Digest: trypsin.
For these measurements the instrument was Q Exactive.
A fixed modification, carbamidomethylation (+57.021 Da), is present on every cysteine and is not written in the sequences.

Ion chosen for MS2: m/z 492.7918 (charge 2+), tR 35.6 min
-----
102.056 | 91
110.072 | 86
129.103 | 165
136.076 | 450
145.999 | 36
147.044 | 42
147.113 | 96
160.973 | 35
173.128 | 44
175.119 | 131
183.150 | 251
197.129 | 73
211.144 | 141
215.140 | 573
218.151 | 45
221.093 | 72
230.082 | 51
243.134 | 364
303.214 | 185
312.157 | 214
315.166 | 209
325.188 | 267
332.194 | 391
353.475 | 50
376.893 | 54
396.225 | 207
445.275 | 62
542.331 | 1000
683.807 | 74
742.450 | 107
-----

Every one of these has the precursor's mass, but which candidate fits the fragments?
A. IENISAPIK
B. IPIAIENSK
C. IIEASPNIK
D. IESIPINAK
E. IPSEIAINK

D; IESIPINAK. b and y ions matched in the spectrum: 3 for A, 2 for B, 1 for C, 7 for D and 3 for E.

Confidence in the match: 99%
Annotation: y5+ at 542.331, a2+ at 215.140, y3+ at 332.194, b2+ at 243.134, PIN internal at 325.188, IP-CO internal at 183.150, b3-H2O+ at 312.157, y3-NH3+ at 315.166, PINA internal at 396.225, y1-H2O+ at 129.103, IP internal at 211.144, y7+ at 742.450, y1+ at 147.113, E immonium at 102.056, y4+ at 445.275, y2+ at 218.151